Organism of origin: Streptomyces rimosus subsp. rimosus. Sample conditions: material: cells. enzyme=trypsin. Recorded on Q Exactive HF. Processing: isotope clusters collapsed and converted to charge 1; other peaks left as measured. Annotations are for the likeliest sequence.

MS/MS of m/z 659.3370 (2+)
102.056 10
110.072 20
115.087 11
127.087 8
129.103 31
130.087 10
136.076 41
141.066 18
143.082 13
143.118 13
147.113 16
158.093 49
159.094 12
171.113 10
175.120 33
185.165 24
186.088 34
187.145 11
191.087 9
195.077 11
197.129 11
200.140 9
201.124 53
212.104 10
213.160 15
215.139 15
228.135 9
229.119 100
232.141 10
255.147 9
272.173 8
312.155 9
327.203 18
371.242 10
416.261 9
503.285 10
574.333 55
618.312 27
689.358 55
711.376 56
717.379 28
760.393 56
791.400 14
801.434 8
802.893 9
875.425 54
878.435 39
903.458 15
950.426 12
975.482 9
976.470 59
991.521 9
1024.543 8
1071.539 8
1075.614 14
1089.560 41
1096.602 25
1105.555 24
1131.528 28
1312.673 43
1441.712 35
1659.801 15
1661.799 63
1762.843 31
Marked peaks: 175.120 is y1+ | 232.141 is y2+ | 416.261 is y4+ | 574.333 is y6+ | 689.358 is y7+ | 760.393 is y8+ | 875.425 is y9+ | 976.470 is y10+ | 1089.560 is y11+ | 229.119 is b2+ | 158.093 is y1-NH3+ | 1071.539 is y11-H2O+ | 201.124 is a2+ | 102.056 is Imm-E
Proposed sequence: VELTDAN[+0.9840]GTLAGR
Estimated probability: 99%
Could also be: none
Mass error: +1.7 ppm
Matched intensity: 39%
Bond coverage: 9 of 12
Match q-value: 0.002
Protein match: Styrene monooxygenase StyA (styA1, A0ABY3YZ84)
Location: 267-279
Species: Streptomyces rimosus
Measured neutral mass: 1316.659 Da